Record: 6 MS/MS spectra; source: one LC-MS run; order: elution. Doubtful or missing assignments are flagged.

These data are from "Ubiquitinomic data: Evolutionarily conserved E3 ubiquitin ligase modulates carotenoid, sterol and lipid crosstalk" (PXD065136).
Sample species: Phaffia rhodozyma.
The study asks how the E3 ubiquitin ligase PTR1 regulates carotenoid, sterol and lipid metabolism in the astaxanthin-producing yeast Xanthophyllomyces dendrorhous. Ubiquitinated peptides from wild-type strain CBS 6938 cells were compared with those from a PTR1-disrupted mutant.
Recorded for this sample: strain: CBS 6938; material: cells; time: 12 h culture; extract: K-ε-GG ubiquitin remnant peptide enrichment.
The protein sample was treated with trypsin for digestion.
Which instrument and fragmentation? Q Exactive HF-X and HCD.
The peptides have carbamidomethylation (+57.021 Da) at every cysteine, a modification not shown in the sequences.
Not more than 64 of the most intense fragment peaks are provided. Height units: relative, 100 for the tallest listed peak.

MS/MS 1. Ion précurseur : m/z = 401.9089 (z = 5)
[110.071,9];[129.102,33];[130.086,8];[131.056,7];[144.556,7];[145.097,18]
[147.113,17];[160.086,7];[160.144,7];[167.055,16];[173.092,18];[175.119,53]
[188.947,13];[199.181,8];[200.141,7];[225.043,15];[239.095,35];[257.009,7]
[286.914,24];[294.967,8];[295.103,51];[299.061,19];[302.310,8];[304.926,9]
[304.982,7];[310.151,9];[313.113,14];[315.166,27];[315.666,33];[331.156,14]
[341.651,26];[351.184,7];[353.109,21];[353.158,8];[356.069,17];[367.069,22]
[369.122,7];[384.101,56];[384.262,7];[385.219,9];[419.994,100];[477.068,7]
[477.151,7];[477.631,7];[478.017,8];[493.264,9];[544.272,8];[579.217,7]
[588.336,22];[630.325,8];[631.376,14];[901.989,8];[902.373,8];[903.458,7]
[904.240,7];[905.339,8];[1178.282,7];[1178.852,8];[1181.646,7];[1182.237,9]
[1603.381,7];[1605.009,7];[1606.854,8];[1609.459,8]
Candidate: not identified

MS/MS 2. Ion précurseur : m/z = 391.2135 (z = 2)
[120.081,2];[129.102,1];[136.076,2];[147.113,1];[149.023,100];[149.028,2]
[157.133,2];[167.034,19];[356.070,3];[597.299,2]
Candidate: AIYTTGR (0.60)
Peak identities: 136.076 immonium Y | 157.133 a2 | 597.299 y5

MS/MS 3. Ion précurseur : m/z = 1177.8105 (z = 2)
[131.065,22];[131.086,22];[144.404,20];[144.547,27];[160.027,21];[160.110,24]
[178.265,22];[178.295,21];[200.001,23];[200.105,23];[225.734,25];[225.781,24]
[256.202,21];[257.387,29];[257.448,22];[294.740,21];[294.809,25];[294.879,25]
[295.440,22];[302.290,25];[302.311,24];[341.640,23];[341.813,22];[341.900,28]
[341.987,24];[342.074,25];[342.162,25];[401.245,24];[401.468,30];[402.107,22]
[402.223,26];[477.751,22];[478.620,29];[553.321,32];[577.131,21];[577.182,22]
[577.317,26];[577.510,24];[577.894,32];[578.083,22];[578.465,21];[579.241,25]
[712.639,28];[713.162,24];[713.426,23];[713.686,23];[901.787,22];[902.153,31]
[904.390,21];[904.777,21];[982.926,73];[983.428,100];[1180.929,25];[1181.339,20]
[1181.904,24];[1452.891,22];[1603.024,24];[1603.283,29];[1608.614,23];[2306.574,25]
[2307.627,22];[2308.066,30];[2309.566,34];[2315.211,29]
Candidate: no confident match

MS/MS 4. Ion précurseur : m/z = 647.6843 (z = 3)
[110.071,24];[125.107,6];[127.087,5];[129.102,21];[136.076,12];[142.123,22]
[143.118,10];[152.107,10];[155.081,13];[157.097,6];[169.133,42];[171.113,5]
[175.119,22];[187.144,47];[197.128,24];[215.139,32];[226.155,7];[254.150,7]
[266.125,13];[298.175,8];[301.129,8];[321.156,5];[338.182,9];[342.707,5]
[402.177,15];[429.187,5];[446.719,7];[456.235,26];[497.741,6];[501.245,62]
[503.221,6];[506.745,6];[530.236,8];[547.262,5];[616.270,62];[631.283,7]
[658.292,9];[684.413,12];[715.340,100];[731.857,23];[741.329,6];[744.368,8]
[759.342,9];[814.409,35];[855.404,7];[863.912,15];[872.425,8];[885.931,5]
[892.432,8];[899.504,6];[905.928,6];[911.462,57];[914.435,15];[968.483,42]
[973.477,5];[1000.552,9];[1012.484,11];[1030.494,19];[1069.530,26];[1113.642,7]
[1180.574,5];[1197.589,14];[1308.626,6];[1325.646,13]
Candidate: GVSENELVITSQPK(+114.04)AVR (0.65)
Peak identities: 129.102 a2 | 157.097 b2 | 175.119 y1 | 342.707 y5 2+ | 684.413 y5 | 899.504 y7 | 1000.552 y8 | 1113.642 y9
Further peaks fit a co-eluting peptide: LTTYHQQTGPVVDYYR, 3+, precursor 647.66. Ions: 215.139 b2 | 338.182 y2 | 501.245 y3 | 616.270 y4 | 715.340 y5 | 744.368 b6 | 814.409 y6 | 872.425 b7 | 911.462 y7 | 968.483 y8 | 973.477 b8 | 1030.494 b9 | 1069.530 y9 | 1197.589 y10 | 1325.646 y11

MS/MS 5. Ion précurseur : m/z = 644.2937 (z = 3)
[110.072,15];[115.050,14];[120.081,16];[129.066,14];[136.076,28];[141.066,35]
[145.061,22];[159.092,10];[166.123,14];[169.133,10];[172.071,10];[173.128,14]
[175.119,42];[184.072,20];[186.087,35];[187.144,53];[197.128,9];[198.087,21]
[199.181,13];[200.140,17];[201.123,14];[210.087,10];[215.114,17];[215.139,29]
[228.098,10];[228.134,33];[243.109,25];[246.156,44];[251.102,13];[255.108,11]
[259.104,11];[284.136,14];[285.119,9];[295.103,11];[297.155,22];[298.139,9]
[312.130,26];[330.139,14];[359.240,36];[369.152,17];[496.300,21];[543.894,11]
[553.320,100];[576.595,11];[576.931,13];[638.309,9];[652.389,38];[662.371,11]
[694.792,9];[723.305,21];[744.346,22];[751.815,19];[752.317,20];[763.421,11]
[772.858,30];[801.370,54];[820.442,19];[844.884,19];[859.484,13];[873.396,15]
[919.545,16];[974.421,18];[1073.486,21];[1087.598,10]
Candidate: no peptide assigned

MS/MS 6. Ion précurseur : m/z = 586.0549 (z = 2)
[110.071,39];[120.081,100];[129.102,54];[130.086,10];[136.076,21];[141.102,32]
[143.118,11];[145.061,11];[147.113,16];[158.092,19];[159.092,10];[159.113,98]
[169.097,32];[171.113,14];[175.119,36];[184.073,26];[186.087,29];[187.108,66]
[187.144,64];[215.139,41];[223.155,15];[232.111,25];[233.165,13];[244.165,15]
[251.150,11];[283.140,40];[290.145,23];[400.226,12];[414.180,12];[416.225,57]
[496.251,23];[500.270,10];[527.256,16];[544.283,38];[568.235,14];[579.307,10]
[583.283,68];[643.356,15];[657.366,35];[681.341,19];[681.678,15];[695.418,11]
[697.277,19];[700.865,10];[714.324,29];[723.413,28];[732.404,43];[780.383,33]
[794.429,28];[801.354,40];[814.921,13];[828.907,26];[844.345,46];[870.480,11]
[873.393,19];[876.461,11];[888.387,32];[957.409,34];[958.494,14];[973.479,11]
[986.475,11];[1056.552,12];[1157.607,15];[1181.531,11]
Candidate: no peptide assigned
Several fragments fit a peptide of similar m/z: TPTRPGLFSSMSSFSR, 3+, precursor 586.63. Ions: 175.119 y1 | 496.251 y4 | 583.283 y5 | 714.324 y6 | 723.413 b7 | 801.354 y7 | 870.480 b8 | 888.387 y8